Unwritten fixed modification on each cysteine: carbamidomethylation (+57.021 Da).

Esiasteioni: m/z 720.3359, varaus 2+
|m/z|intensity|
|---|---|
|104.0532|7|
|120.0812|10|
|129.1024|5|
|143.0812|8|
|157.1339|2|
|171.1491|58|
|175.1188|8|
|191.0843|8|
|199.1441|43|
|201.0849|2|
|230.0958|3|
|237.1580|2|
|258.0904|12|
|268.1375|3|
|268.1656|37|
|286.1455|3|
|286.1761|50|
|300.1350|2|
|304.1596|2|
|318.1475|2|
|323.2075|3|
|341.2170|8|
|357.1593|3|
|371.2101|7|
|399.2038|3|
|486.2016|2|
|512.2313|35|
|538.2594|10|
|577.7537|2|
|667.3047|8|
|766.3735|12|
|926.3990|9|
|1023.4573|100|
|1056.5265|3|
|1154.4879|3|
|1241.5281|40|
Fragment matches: immonium M 104.0532; a2 171.1491; y1 175.1188; b2 199.1441; int(EA) 201.0849; int(PC-CO) 230.0958; int(PC) 258.0904; b3-H2O 268.1656; b3 286.1761; int(VSM-H2O) 300.1350; y2 304.1596; int(VSM) 318.1475; int(PCV) 357.1593; b4-H2O 399.2038; int(PCVE) 486.2016; y8++ 512.2313; y4 538.2594; y9++ 577.7537; y5 667.3047; y6 766.3735; y7 926.3990; y8 1023.4573; y9 1154.4879; y10 1241.5281
Likeliest peptide: VVSMPCVEAYER
How sure: almost certain
Mods: only the fixed ones
Molecular formula: C61H98N16O20S2
Monoisotopic mass: 1438.6585 Da
Precursor error: -0.9 ppm
Residues whose order the peaks leave open: A9-Y10

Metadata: Experimental condition: organism: Thalassiosira pseudonana; strain: CCMP1335; material: whole cells; treatment: zinc added (no cobalt); time: log phase; medium: EDTA-buffered trace metal seawater medium. The proteins underwent trypsin digestion. The mass spectrometer used for acquisition was Q Exactive.